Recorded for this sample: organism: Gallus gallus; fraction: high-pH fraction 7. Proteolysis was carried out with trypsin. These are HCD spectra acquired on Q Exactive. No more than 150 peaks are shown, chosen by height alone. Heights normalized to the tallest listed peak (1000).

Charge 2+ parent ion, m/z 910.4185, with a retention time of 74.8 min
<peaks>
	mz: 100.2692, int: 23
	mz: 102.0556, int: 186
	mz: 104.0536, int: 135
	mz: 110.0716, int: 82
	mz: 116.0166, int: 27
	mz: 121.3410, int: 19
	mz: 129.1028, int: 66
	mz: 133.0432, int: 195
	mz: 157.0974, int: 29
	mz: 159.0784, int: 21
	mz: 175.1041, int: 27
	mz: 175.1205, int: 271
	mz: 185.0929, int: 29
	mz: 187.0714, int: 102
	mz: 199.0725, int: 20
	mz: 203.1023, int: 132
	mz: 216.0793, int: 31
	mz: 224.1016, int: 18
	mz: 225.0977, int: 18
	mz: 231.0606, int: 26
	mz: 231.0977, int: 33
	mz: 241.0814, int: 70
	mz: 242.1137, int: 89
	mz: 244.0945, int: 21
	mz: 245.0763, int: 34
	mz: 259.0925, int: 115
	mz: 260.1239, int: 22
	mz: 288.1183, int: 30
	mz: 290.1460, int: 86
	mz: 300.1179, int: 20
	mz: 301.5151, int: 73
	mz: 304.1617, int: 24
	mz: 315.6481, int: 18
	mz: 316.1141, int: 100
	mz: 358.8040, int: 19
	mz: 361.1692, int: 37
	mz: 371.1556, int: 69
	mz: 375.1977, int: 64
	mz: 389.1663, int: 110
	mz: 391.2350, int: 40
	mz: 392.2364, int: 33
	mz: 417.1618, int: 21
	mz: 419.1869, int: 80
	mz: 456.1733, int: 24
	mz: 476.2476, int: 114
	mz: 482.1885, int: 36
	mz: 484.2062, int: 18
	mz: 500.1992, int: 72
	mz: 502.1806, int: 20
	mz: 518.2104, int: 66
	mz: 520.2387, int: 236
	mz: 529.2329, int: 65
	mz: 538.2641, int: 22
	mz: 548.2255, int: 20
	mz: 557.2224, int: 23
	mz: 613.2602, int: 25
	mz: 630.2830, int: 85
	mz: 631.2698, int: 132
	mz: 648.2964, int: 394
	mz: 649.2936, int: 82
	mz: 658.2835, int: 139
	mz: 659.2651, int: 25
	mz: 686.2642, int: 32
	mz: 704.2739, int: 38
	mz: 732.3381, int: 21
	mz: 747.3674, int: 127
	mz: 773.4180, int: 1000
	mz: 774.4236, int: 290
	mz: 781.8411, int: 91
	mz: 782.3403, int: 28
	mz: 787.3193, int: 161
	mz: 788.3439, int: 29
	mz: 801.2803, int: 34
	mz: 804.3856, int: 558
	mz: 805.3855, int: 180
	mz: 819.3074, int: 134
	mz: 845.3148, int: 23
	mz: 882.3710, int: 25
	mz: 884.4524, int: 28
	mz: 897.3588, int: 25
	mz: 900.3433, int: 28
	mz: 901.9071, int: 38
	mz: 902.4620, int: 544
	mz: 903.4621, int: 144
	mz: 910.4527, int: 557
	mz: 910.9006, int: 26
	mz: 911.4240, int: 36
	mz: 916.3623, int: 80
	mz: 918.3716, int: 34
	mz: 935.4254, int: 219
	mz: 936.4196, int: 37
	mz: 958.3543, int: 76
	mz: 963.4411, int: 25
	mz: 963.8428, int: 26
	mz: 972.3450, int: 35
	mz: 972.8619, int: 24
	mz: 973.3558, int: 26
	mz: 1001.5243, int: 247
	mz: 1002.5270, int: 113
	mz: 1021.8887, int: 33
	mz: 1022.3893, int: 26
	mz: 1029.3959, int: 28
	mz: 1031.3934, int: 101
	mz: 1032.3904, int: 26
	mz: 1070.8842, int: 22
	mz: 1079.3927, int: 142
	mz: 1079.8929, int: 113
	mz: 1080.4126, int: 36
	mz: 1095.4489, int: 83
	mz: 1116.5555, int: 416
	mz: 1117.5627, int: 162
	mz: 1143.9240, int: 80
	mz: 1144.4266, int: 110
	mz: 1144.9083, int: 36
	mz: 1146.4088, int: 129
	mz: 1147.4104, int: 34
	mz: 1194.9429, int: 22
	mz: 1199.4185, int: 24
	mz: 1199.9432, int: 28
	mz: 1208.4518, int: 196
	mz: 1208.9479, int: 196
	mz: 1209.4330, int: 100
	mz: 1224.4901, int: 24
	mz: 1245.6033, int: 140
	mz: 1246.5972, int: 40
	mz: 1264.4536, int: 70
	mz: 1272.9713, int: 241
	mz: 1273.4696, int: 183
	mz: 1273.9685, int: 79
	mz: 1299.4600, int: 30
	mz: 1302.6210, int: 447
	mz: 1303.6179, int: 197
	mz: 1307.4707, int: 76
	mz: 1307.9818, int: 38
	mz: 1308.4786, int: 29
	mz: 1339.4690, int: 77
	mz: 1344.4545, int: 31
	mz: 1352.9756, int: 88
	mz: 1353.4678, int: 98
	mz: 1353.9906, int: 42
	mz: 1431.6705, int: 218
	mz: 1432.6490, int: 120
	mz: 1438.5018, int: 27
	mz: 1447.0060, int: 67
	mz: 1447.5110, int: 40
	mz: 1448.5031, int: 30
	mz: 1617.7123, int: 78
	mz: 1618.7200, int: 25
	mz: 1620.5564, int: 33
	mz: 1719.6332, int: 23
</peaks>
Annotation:
102.0556  E immonium
159.0784  TG internal
175.1205  y1
185.0929  b2-H2O
187.0714  GE internal
203.1023  b2
231.0977  EE-CO internal
241.0814  EE-H2O internal
242.1137  b3-H2O
245.0763  ED internal
259.0925  EE internal
260.1239  b3
288.1183  TGE internal
304.1617  y2
316.1141  GEE internal
371.1556  b4-H2O
375.1977  y3
389.1663  b4
417.1618  TGEE internal
476.2476  y4
500.1992  b5-H2O
518.2104  b5
557.2224  b6-H2O
686.2642  b7-H2O
704.2739  b7
773.4180  y7
774.4236  y7+i
801.2803  b8-H2O
819.3074  b8
884.4524  y8-H2O
900.3433  b9-H2O
901.9071  p-NH3^2
902.4620  y8
903.4621  y8+i
918.3716  b9
1001.5243  y9
1002.5270  y9+i
1029.3959  b10-H2O
1116.5555  y10
1117.5627  y10+i
1245.6033  y11
1246.5972  y11+i
1302.6210  y12
1303.6179  y12+i
1431.6705  y13
1617.7123  y15
1618.7200  y15+i
Best candidate: TTGEEGEDVEPSLTAER (prob. 90%)
Molecular formula: C73H118N20O34; Precursor mass error: +5.8 ppm; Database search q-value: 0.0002; Protein's organism: Gallus gallus; Cleavage: one end was not made by the enzyme